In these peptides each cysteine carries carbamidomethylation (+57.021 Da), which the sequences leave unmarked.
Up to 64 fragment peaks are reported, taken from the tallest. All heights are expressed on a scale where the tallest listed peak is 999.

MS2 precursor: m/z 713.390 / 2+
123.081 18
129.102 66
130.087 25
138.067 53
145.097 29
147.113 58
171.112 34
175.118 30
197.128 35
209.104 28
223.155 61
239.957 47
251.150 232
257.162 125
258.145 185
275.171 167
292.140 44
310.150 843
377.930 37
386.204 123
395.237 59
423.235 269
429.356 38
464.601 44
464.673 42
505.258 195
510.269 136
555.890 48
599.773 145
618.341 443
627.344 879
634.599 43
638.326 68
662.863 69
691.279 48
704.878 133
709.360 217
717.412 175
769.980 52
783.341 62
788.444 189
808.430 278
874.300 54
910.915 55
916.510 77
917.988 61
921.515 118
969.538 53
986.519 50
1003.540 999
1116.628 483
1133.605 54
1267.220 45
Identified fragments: 147.113 y1 +K, 275.171 y2 +Q, 505.258 y4 +TE, 618.341 y5 +L, 717.412 y6 +V, 788.444 y7 +A, 916.510 y8 +Q, 1003.540 y9 +S, 1116.628 y10 +L, 627.344 y11++ +H, 662.863 y12++ +A, 310.150 b3 +TAH, 423.235 b4 +L, 510.269 b5 +S, 638.326 b6 +Q, 709.360 b7 +A, 808.430 b8 +V, 921.515 b9 +L, 129.102 y1-H2O, 130.087 y1-NH3, 257.162 y2-H2O, 258.145 y2-NH3, 386.204 y3-H2O, 986.519 y9-NH3, 292.140 b3-H2O, 1133.605 b11-H2O, 145.097 a2, 395.237 a4, 704.878 precursor-NH3++, 171.112 internal-AV, 209.104 internal-AH, 223.155 internal-HL-CO, 251.150 internal-HL
Interpretation: TAHLSQAVLTEQK [firm]
Modifications: none; Formula: C61H104N18O21; Theoretical neutral mass: 1424.7623 Da; From protein: Nuclear pore complex protein Nup205 (NUP205, Q92621); Measured neutral mass: 1424.765 Da; Stretches of unproven order: T10-E11

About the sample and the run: Organism of origin: Homo sapiens. Conditions of this sample: run type: fraction series; strain: HEK293; material: cells; fraction: 17. Dissociation method: HCD.